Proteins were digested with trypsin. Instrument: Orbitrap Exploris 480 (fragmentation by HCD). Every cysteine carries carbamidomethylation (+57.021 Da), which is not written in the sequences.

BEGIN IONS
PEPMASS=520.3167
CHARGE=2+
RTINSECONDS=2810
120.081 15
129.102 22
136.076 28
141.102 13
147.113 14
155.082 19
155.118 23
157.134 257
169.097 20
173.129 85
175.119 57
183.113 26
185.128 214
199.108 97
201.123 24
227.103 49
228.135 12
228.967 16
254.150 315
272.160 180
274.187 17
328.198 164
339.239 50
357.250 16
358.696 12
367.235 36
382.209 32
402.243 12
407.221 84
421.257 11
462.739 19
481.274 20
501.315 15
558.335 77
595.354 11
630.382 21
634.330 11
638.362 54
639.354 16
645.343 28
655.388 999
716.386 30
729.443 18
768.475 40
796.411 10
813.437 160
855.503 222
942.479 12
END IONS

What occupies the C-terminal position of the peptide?
R (arginine).

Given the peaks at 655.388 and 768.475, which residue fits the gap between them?
Subtraction gives 113.087, which matches the residue mass of leucine or isoleucine (L/I) (113.084).

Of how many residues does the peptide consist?
The peptide is 10 residues long.

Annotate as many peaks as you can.
PG internal at 155.082 | a2 at 157.134 | LS-CO internal at 173.129 | y1 at 175.119 | LS-H2O internal at 183.113 | b2 at 185.128 | LS internal at 201.123 | VQ internal at 228.135 | b3-H2O at 254.150 | b3 at 272.160 | y2 at 274.187 | y6^2 at 328.198 | b4-H2O at 367.235 | PGVQ internal at 382.209 | y3 at 402.243 | PGVQV internal at 481.274 | y4 at 501.315 | y5 at 558.335 | y6-NH3 at 638.362 | y6 at 655.388 | y7 at 768.475 | y8 at 855.503

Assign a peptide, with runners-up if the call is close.
ALSIPGVQVR
Conf.: 99%
Could also be: none

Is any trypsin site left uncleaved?
Count: 0.

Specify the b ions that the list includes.
b2 and b3.

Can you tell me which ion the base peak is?
The ion at m/z 655.388 is y6, corresponding to the last 6 residues (PGVQVR), charge 1+.